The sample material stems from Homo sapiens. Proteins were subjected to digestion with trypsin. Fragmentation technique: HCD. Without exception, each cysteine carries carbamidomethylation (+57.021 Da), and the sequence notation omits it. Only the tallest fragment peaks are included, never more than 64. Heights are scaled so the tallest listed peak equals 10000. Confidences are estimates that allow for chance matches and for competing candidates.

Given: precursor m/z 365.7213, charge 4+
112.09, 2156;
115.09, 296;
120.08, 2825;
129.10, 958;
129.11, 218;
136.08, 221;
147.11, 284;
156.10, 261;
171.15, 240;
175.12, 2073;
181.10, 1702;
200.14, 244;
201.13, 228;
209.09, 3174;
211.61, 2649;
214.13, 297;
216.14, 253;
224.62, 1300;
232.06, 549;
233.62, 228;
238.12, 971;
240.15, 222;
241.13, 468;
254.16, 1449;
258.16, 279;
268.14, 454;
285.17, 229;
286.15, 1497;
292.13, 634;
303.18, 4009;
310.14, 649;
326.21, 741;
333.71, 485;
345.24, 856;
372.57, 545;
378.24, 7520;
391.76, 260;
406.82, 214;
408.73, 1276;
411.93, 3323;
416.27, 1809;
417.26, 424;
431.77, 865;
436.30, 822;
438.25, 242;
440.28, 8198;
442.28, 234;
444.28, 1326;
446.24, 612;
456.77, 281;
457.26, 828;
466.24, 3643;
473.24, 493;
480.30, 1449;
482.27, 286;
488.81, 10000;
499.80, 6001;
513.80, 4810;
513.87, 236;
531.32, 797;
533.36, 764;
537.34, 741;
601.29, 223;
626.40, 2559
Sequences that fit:
1) EPTRPPRPILQR - 0.99
PTMs: none | Monoisotopic mass: 1458.8419 Da | Precursor mass error: +9.7 ppm | Share of listed intensity explained: 69% | Backbone bonds with an ion: 10 of 11 | Protein's organism: Homo sapiens | Observed mass: 1458.856 Da
Fragment ions: immonium R-NH3 at 112.09; immonium R at 129.11; y_1 at 175.12; b_2-H2O at 209.09; b_4-H2O++ at 233.62; int(TR-H2O) at 240.15; int(RP) at 254.16; int(TR) at 258.16; y_2-H2O at 285.17; y_2-NH3 at 286.15; y_2 at 303.18; b_3-H2O at 310.14; y_8+++ at 326.21; y_9+++ at 378.24; y_6++ at 391.76; b_7-H2O++ at 408.73; y_10+++ at 411.93; y_3 at 416.27; y_7-NH3++ at 431.77; y_7++ at 440.28; y_11+++ at 444.28; b_8-H2O++ at 457.26; b_4-H2O at 466.24; y_8-NH3++ at 480.30; y_8++ at 488.81; b_9-H2O++ at 513.80; y_5 at 626.40